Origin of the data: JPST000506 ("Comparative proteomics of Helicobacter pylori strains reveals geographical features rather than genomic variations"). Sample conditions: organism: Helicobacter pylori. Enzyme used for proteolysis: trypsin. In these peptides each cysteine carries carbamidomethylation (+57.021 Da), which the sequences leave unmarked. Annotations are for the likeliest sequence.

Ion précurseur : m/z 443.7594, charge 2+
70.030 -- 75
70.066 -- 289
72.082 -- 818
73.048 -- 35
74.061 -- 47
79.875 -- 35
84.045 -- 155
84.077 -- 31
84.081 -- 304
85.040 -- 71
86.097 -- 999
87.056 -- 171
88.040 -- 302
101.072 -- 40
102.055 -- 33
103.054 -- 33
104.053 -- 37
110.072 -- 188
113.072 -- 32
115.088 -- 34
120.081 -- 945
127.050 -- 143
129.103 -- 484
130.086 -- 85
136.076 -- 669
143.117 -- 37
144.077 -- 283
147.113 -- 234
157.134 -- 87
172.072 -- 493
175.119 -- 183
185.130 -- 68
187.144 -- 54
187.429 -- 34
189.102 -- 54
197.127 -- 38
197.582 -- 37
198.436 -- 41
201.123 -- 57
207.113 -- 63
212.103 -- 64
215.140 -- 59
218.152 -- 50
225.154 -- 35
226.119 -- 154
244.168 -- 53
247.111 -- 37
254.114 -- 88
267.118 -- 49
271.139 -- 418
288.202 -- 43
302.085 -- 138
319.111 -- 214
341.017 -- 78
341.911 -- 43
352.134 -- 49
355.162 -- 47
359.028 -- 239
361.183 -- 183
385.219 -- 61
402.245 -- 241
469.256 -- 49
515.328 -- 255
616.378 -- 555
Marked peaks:
175.119: y1+
288.202: y2+
402.245: y3+
515.328: y4+
616.378: y5+
172.072: b2+
271.139: b3+
385.219: y3-NH3+
254.114: b3-NH3+
355.162: b4-NH3+
87.056: a1+
144.077: a2+
187.144: internal-TL-CO
197.127: internal-TL-H2O
201.123: internal-VT
215.140: internal-TL
72.082: imm V
74.061: imm T
86.097: imm L/I
Candidates, best first:
#1 NGVTLNIR: 99%
Formula: C37H67N13O12 | Theoretical neutral mass: 885.5032 Da | Mass error: +1.2 ppm | Precursor neutral mass: 885.504 Da | Residues whose order the peaks leave open: N1-G2